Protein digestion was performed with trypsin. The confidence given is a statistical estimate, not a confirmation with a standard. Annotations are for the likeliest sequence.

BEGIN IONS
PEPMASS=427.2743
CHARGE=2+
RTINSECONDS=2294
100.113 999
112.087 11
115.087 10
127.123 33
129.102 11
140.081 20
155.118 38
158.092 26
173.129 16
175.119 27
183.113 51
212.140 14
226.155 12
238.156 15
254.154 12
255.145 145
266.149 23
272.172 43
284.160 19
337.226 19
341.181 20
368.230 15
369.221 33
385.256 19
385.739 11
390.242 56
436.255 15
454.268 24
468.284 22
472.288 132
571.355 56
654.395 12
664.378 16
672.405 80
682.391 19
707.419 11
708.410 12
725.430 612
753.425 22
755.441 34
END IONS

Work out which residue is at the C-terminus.
It is arginine (R).

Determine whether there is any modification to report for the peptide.
No, there is none to report.

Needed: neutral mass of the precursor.
852.534 Da, calculated as (m/z − 1.00728) × 2.

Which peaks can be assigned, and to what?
{"immonium R-NH3": 112.087, "y1-NH3": 158.092, "y1": 175.119, "b2": 226.155, "y2-NH3": 255.145, "y2": 272.172, "y3-NH3": 368.230, "y3": 385.256, "y4": 472.288, "y6-NH3": 708.410}

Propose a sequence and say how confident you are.
KPRSLPR
Probability: 0.90
Lower-ranked matches: -

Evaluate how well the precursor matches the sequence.
By calculation the m/z is 427.2720, which means an error of +5.5 ppm.

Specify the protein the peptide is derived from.
Serine/threonine-protein kinase VRK2 (Vrk2, Q8BN21, Mus musculus), residues 439 to 445.

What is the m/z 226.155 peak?
m/z 226.155, ion b2, the first 2 residues (KP), charge 1+.